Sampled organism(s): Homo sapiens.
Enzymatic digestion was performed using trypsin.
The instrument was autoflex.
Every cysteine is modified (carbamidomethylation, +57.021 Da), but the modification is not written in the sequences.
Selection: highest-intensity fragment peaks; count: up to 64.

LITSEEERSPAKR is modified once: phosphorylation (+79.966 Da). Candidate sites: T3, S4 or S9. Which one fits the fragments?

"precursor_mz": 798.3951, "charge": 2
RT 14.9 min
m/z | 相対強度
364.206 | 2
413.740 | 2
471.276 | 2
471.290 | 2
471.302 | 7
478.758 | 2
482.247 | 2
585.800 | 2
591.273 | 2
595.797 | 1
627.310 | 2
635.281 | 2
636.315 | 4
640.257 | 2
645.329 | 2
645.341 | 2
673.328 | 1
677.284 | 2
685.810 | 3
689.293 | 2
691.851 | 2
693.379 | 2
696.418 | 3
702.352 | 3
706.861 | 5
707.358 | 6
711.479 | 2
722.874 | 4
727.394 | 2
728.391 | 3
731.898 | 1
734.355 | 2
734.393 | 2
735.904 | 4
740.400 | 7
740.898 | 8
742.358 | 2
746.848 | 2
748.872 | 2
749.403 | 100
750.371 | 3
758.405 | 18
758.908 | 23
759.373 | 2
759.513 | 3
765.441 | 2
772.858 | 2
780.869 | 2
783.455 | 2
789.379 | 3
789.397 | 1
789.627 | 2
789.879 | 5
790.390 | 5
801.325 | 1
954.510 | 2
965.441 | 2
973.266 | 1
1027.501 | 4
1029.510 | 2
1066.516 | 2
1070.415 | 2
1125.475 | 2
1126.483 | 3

Answer: S9 (LITSEEERS(ph)PAKR). ion(s): y9^2 at 591.273 and b6 at 673.328 | fits: S9 | does not fit: S4. It is S9, and not T3, that fits y9^2 at 591.273 and b6 at 673.328.

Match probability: 98%
Fragment matches: {"y4": 471.302, "y9^2": 591.273, "b6": 673.328, "b9 +ERS(ph)": 1125.475, "y6-H3PO4": 696.418, "y8-H3PO4": 954.510, "y10-H3PO4^2": 585.800, "y11-H3PO4^2": 636.315, "b9-H3PO4": 1027.501, "a6": 645.341, "p-H3PO4^2": 749.403, "p-H2O^2": 789.379, "p-NH3^2": 789.879, "b9 M+1": 1126.483}